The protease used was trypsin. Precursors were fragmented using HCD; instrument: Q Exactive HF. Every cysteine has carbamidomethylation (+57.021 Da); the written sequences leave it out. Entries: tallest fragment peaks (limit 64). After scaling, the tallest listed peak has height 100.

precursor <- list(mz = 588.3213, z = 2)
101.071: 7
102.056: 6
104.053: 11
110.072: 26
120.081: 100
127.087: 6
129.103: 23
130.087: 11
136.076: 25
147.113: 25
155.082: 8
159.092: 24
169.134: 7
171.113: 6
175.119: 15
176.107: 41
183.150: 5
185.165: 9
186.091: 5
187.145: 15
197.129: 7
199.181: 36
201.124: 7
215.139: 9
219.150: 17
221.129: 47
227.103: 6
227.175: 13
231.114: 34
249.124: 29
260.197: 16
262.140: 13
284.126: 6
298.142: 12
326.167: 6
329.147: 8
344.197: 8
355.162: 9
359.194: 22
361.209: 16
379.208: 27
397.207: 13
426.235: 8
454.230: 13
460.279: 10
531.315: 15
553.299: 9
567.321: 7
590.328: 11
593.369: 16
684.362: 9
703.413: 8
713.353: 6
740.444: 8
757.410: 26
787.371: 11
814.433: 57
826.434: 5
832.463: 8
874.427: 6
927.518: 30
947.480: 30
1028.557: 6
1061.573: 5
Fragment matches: 102.056 (imm(E)), 120.081 (imm(F)), 127.087 (int(GP-CO)), 129.103 (y1-H2O), 130.087 (y1-NH3), 147.113 (y1), 155.082 (int(GP)), 171.113 (int(LG)), 187.145 (int(TL-CO)), 197.129 (int(TL-H2O)), 215.139 (int(TL)), 221.129 (a2), 227.103 (int(PE)), 231.114 (b2-H2O), 249.124 (b2), 262.140 (y2), 284.126 (int(GPE)), 298.142 (int(PEA)), 344.197 (b3-H2O), 355.162 (int(GPEA)), 361.209 (y3), 379.208 (y7++), 397.207 (int(LGPE)), 460.279 (y4), 531.315 (y5), 757.410 (y7), 814.433 (y8), 927.518 (y9), 1028.557 (y10)
Peptide: FTLGPEAVVDK (0.99)
Mods: none
Formula: C54H86N12O17
Precursor mass error: +4.0 ppm
Neutral mass: 1174.628 Da
Order not fixed by the main ion series: P5-E6